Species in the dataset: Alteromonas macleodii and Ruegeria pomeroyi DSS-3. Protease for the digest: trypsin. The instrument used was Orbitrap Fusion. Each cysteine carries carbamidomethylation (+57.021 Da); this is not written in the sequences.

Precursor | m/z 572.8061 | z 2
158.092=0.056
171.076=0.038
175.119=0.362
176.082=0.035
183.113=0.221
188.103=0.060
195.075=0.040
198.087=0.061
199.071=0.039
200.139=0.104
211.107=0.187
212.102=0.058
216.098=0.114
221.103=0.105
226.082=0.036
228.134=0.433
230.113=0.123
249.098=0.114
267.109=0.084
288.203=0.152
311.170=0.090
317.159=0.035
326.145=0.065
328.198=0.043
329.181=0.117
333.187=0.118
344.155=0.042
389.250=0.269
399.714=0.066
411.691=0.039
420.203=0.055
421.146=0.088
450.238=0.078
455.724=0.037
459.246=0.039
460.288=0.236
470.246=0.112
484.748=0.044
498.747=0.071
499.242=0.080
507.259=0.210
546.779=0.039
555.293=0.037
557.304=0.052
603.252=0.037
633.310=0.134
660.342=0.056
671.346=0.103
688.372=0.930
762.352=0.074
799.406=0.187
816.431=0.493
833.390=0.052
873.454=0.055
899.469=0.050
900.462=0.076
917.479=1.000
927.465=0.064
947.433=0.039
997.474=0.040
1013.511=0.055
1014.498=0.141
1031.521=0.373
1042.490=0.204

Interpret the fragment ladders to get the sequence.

The neutral mass of the precursor (m/z 572.8061, 2+) is 1143.598 Da.

y ladder as read from the C-terminus, with water plus a proton (19.018) as the base:
y1 175.119: +156.101 = R
y2 288.203: +113.084 = L/I
y3 389.250: +101.047 = T
y4 460.288: +71.038 = A
y6 688.372: +228.084 = a gap that fits M + P, or N + N (order open)
y7 816.431: +128.059 = Q
y8 917.479: +101.048 = T
y9 1031.521: +114.042 = N
Going from the last y ion to the whole peptide (MH+): 113.08 = L/I

Starting from a proton (1.007), the b series reads from the N-terminus:
b2 228.134: +227.127 = a gap that fits A + R, or L/I + N, or Q + V (order open)
b3 329.181: +101.047 = T

Putting the steps together: LNTQ<228.084>ATLR. This is not a full sequence. I and L are not distinguished.

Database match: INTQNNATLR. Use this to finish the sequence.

228.084: NN, 228.086 by calculation
The whole peptide comes to 1143.600 Da, against 1143.598 measured.

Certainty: confident
Fragment ions: y1-NH3 = 158.092, y1 = 175.119, internal NT-CO = 188.103, internal NT-H2O = 198.087, a2 = 200.139, b2-NH3 = 211.107, internal TQ-H2O = 212.102, internal NT = 216.098, b2 = 228.134, internal TQ = 230.113, y2 = 288.203, b3-H2O = 311.170, internal NTQ-H2O = 326.145, b3 = 329.181, internal NTQ = 344.155, y3 = 389.250, y7-H2O^2 = 399.714, y8-H2O^2 = 450.238, y8^2 = 459.246, y4 = 460.288, y9-H2O^2 = 507.259, y5-NH3 = 557.304, y6-NH3 = 671.346, y6 = 688.372, y7-NH3 = 799.406, y7 = 816.431, y8-H2O = 899.469, y8 = 917.479, y9-H2O = 1013.511, y9-NH3 = 1014.498, y9 = 1031.521
Probable second peptide in the scan: EHGDLSENAEYHSAR (3+, m/z 572.25): b2 = 267.109, y3 = 333.187, y4 = 470.246, y5 = 633.310, y6 = 762.352, y7 = 833.390, y8 = 947.433